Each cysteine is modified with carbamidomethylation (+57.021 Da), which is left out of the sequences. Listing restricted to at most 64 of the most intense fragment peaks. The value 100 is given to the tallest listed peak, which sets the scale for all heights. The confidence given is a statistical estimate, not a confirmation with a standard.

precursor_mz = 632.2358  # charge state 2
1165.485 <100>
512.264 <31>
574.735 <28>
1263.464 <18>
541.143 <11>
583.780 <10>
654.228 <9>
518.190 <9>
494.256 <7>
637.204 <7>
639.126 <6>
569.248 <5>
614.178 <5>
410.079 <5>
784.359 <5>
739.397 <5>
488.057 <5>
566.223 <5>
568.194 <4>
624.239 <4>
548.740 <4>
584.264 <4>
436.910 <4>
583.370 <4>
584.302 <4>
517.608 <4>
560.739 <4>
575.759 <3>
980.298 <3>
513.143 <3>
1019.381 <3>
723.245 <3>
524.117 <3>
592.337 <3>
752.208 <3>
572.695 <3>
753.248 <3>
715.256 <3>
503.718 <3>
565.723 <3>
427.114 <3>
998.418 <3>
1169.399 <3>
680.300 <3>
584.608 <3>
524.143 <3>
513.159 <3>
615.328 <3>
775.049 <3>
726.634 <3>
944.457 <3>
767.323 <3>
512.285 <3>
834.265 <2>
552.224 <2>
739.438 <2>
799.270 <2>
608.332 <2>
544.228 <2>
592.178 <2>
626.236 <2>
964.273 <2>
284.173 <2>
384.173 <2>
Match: S[+79.9663]NY[+79.9663]NLPMHK
How sure: 99%
PTMs: phosphorylation on S1 and phosphorylation on Y3
Formula: C48H76N14O20P2S
Precursor mass error: +1.1 ppm
Matched intensity: 26%
Bonds covered: 5 of 8
From protein: Large ribosomal subunit protein uL4 (RPL4, P36578)
Protein positions: 275-283
Protein's organism: Homo sapiens
Observed mass: 1262.457 Da
Marked peaks:
* 284.173 = y2
* 494.256 = y4-H2O
* 512.264 = y4
* 541.143 = b4-H3PO4
* 548.740 = y8 2+
* 608.332 = y5-NH3
* 639.126 = b4
* 654.228 = b5-H3PO4
* 739.397 = y6
* 752.208 = b5
* 980.298 = b7
* 1019.381 = b8-H3PO4
* 1263.464 = p

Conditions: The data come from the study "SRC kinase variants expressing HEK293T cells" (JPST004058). This sample is of Homo sapiens origin. enzyme=trypsin.